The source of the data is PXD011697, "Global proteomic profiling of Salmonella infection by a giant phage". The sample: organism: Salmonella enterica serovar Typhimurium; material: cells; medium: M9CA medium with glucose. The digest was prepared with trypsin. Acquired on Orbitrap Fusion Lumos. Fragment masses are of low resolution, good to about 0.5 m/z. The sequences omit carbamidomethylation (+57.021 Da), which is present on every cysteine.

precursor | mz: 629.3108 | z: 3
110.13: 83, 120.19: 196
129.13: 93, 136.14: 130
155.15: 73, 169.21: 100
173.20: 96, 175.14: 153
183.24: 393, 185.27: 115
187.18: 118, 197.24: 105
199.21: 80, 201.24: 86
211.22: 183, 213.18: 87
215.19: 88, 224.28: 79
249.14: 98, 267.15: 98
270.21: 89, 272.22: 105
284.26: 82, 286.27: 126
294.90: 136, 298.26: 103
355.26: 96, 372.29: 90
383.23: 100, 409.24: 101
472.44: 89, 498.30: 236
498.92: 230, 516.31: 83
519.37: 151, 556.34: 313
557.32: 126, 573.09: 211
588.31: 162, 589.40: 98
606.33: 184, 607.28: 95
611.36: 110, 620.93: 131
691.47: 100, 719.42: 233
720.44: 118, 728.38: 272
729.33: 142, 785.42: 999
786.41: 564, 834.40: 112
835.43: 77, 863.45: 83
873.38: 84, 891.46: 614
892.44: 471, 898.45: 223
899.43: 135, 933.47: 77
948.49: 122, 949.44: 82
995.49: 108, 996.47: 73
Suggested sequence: RTNFSLN(deam)GPLGGDFSFR (probable)
PTMs: deamidation on N7; Molecular formula: C84H124N24O26; Calculated mass: 1884.9119 Da; Cleavages seen: 12 of 16; Residues the ladder does not order: R1-N3, G12-D13, S15-F16
Peaks accounted for: 120.19 = Imm-F | 129.13 = a(1) | 175.14 = y(1) | 372.29 = b(3) | 409.24 = y(3) | 498.30 = y(9)^2 | 519.37 = b(4) | 556.34 = y(4) | 557.32 = y(4) M+1 | 588.31 = b(5)-H2O | 606.33 = b(5) | 607.28 = b(5) M+1 | 691.47 = a(6) | 719.42 = b(6) | 720.44 = b(6) M+1 | 728.38 = y(6) | 729.33 = y(6) M+1 | 785.42 = y(7) | 786.41 = y(7) M+1 | 834.40 = b(7) | 835.43 = b(7) M+1 | 891.46 = b(8) | 898.45 = y(8) | 899.43 = y(8) M+1 | 995.49 = y(9) | 996.47 = y(9) M+1